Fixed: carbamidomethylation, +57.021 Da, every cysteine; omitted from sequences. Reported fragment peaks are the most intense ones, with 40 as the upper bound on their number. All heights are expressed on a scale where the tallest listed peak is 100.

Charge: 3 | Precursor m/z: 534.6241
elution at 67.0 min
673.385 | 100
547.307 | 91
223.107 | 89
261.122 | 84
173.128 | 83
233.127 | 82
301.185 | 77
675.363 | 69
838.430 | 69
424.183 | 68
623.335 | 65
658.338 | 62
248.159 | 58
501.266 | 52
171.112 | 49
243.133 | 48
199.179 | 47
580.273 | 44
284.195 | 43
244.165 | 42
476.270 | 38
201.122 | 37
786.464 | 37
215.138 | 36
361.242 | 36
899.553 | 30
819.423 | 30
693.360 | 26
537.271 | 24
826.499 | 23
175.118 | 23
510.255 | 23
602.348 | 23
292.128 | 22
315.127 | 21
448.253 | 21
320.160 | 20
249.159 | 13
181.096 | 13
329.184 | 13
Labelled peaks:
248.159	y_2
315.127	QAD internal
329.184	y_6-H2O(2+)
361.242	y_3
424.183	PYY internal
476.270	y_4
537.271	PYYL internal
547.307	y_5
658.338	y_6-NH3
675.363	y_6
838.430	y_7
Proposed peptides:
1) VKPYYLYQADLTK, near certain, 99%
Explained intensity: 30%; Bond coverage: 6 of 12; Neutral mass: 1600.850 Da; Order taken from the database: V1-L6, T12-K13

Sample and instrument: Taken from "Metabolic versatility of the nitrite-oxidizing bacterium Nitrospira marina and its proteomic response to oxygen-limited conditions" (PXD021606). Taxon: Nitrospira marina Nb-295. Recorded for this sample: strain: Nb-295; material: cells. enzyme=trypsin. Run on Q Exactive.